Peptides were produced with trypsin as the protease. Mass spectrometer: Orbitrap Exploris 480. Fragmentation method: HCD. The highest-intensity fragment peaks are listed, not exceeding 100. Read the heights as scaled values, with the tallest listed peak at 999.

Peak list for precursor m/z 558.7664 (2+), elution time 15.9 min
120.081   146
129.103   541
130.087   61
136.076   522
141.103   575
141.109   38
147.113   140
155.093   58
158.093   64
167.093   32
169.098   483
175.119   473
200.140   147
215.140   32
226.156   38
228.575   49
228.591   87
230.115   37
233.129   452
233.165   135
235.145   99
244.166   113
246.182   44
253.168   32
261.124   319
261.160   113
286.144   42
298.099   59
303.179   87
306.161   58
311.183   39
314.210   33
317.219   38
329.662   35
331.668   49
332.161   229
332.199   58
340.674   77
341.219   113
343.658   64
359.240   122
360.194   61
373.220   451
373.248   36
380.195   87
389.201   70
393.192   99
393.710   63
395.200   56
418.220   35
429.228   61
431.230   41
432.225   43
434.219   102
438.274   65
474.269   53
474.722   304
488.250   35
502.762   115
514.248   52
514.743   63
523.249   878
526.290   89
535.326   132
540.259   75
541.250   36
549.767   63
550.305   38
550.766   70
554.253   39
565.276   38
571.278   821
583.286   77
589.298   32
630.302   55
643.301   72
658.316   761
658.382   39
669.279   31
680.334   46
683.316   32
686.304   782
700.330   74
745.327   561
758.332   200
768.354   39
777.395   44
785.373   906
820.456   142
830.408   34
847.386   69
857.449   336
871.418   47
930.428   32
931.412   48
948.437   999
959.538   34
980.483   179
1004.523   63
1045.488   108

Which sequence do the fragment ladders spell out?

The neutral mass calculated from the precursor m/z 558.7664 and charge 2+ is 1115.518 Da.

Start at 19.018 (water plus a proton) and follow the y series from the C-terminus:
y1 175.119: +156.101 = R
y2 306.161: +131.042 = M
y3 434.219: +128.058 = Q
y4 571.278: +137.059 = H
y5 686.304: +115.026 = D
y6 785.373: +99.069 = V
y7 948.437: +163.064 = Y
y8 1045.488: +97.051 = P
End of the y ladder to MH+: 71.04 = A

Take a proton (1.007) as the start and read the b series from the N-terminus:
b2 169.098: +168.091 = maybe A + P; order not shown
b3 332.161: +163.063 = Y
b4 431.230: +99.069 = V
b6 683.316: +252.086 = maybe D + H; order not shown
Beyond the last b ion, up to the whole peptide (MH+, less water): 415.20 = residues not identified by this step

With a calculated mass of 1115.518 Da, APYVDHQMR is the matched peptide.

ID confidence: 99%
Fragment annotation:
  175.119 y1+ +R
  306.161 y2+ +M
  434.219 y3+ +Q
  571.278 y4+ +H
  286.144 y4++
  686.304 y5+ +D
  343.658 y5++
  785.373 y6+ +V
  393.192 y6++
  948.437 y7+ +Y
  474.722 y7++
  1045.488 y8+ +P
  523.249 y8++
  169.098 b2+ +AP
  332.161 b3+ +Y
  431.230 b4+ +V
  683.316 b6+ +DH
  158.093 y1-NH3+
  554.253 y4-NH3+
  669.279 y5-NH3+
  768.354 y6-NH3+
  930.428 y7-H2O+
  931.412 y7-NH3+
  514.248 y8-H2O++
  141.103 a2+
  549.767 precursor-H2O++
  233.129 int. PY-CO
  261.124 int. PY
  360.194 int. PYV
  136.076 immonium Y